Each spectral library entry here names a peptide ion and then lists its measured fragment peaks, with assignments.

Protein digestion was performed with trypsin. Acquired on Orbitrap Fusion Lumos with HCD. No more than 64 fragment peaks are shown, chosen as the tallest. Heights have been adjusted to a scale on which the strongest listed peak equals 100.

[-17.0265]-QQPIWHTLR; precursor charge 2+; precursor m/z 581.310
110.071,13(immonium H) 120.080,17
129.065,9 129.102,26
130.086,10 136.075,24
143.117,7 147.112,12
158.092,7(y1-NH3) 159.091,9(immonium W)
173.128,22 175.118,20(y1)
178.264,51 183.149,50(internal PI-CO)
185.128,8 187.143,7(internal TL-CO)
201.123,20 211.143,14(internal PI)
212.102,11(a2) 215.138,16(internal TL)
217.080,6 240.097,19(b2)
242.148,6 243.133,10
249.159,14 260.143,11
260.197,8 288.202,8(y2)
289.161,8 304.128,8
314.207,10 337.150,27(b3)
356.697,15(y5(2+)) 362.179,7
388.207,9 388.709,11
389.249,21(y3) 422.239,13(a4)
428.248,7 450.234,20(b4)
461.765,63(y7(2+)) 519.286,9
526.309,73(y4) 563.281,9
572.306,11(parent-H2O(2+)) 572.795,7(parent-NH3(2+))
634.323,6 636.305,15
686.341,7 712.387,100(y5)
740.422,7 749.380,31
775.409,16 776.411,33
825.470,16(y6) 845.409,8
848.446,19 873.470,7
874.480,8 877.443,7
884.452,10 919.489,15
922.523,37(y7) 961.528,12
Assignment confidence: 0.99